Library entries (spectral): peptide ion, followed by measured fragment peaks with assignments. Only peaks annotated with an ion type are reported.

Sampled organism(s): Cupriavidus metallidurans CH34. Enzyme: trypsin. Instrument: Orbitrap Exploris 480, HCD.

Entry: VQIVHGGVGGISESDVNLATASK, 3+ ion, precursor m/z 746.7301
BEGIN PEAKS
	[189.087,26.6] [internal SE-28]
	[199.071,10.4] [internal SE-18]
	[200.140,9.5] [a2]
	[201.124,7.3] [internal IS]
	[211.108,14.4] [b2-17]
	[214.118,12.0] [internal VN]
	[217.082,35.7] [internal SE]
	[228.134,63.1] [b2]
	[234.145,22.4] [y2]
	[299.172,5.4] [internal NLA]
	[305.182,23.0] [y3]
	[329.146,5.3] [internal DVN]
	[341.220,18.8] [b3]
	[351.177,7.8] [internal VHGG]
	[406.229,41.3] [y4]
	[419.141,8.8] [internal SESD]
	[452.755,7.2] [b10^2+]
	[477.267,40.3] [y5]
	[549.355,5.4] [a5]
	[552.810,6.0] [b12^2+]
	[577.346,18.6] [b5]
	[590.349,22.1] [y6]
	[634.367,9.1] [b6]
	[687.371,8.2] [y7-17]
	[691.391,17.2] [b7]
	[704.392,50.5] [y7]
	[718.363,6.6] [b15^2+]
	[762.457,15.2] [a8]
	[790.454,31.3] [b8]
	[803.461,34.0] [y8]
	[847.474,13.2] [b9]
	[904.501,100.0] [b10]
	[918.489,30.8] [y9]
	[987.515,8.6] [y10-18]
	[1005.518,69.8] [y10]
	[1017.585,32.2] [b11]
	[1086.611,12.6] [b12-18]
	[1104.606,5.3] [b12]
	[1116.549,5.3] [y11-18]
	[1134.566,20.3] [y11]
	[1203.583,8.2] [y12-18]
	[1221.591,29.1] [y12]
	[1435.713,7.1] [b15]
END PEAKS
How sure: very strong, 99%

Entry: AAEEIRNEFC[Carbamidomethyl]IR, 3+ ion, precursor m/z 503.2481
BEGIN PEAKS
	[158.093,11.4] [y1-17]
	[173.092,11.2] [internal AE-28]
	[175.119,46.4] [y1]
	[201.087,11.2] [internal AE]
	[259.093,5.7] [internal EE]
	[271.176,8.7] [y2-17]
	[288.202,6.8] [y2]
	[401.166,5.4] [b4]
	[431.204,8.2] [y3-17]
	[448.234,13.6] [y3]
	[497.748,9.5] [y7^2+]
	[498.249,10.6] [y7^2+ 13C]
	[554.290,52.8] [y8^2+]
	[595.297,22.0] [y4]
	[609.811,10.2] [y9-18^2+]
	[610.307,10.3] [y9-18^2+ 13C]
	[618.812,49.3] [y9^2+]
	[674.325,21.9] [y10-18^2+]
	[683.334,100.0] [y10^2+]
	[718.853,51.2] [y11^2+]
	[724.343,9.7] [y5]
	[838.391,15.4] [y6]
	[977.453,8.6] [y7-17]
END PEAKS
How sure: very strong, 99%

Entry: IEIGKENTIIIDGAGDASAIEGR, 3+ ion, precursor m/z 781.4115
BEGIN PEAKS
	[173.055,8.9] [internal DG]
	[175.119,14.4] [y1]
	[185.130,5.1] [internal AI]
	[199.181,14.4] [internal II-28]
	[215.138,24.7] [a2]
	[216.099,5.8] [internal NT]
	[227.176,7.2] [internal II]
	[232.141,20.5] [y2]
	[243.133,45.3] [b2]
	[244.091,11.0] [internal EN]
	[361.184,9.4] [y3]
	[443.237,11.3] [b8^2+]
	[474.269,9.0] [y4]
	[541.331,5.3] [b5]
	[545.301,12.4] [y5]
	[616.303,5.4] [y13^2+]
	[632.335,18.1] [y6]
	[670.376,6.1] [b6]
	[703.372,45.5] [y7]
	[818.398,14.2] [y8]
	[867.460,16.3] [b8-18]
	[875.420,47.5] [y9]
	[885.471,34.1] [b8]
	[946.460,23.4] [y10]
	[980.541,12.4] [b9-18]
	[981.533,12.7] [b9-17]
	[998.549,30.1] [b9]
	[1003.477,46.5] [y11]
	[1093.610,5.2] [b10-18]
	[1094.619,5.6] [b10-17]
	[1100.493,8.4] [y12-18]
	[1101.482,12.6] [y12-17]
	[1111.646,15.3] [b10]
	[1118.504,100.0] [y12]
	[1213.578,8.0] [y13-18]
	[1231.587,41.9] [y13]
	[1344.669,11.4] [y14]
END PEAKS
How sure: very strong, 99%

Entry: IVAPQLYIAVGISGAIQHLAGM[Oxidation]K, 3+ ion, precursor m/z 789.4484
BEGIN PEAKS
	[185.165,100.0] [a2]
	[213.160,98.5] [b2]
	[228.134,23.1] [internal AVG]
	[240.134,14.6] [internal GIS-18]
	[258.145,11.8] [internal GIS]
	[284.196,21.4] [b3]
	[297.156,14.2] [internal APQ]
	[329.182,13.4] [internal ISGA]
	[339.202,58.6] [internal PQL]
	[348.191,14.4] [internal YIA]
	[358.209,16.9] [y4-64]
	[410.242,22.7] [internal APQL]
	[422.207,12.3] [y4]
	[461.278,11.7] [internal LYIA]
	[502.268,32.4] [internal PQLY]
	[615.348,18.6] [internal PQLYI]
	[649.856,16.6] [y13^2+]
	[672.357,28.5] [y6]
	[686.387,30.9] [internal PQLYIA]
	[699.386,13.7] [y14^2+]
	[734.901,15.7] [y15^2+]
	[785.457,11.8] [b7]
	[800.397,14.6] [y7]
	[913.501,16.9] [y8]
	[920.523,15.1] [y18-18^2+]
	[969.586,20.2] [b9]
	[977.555,13.6] [y10-64]
	[1041.556,19.9] [y10]
	[1128.575,43.8] [y11]
	[1241.676,11.7] [y12]
	[1298.692,46.7] [y13]
	[1397.759,19.1] [y14]
	[1468.820,21.1] [y15]
END PEAKS
How sure: very strong, 99%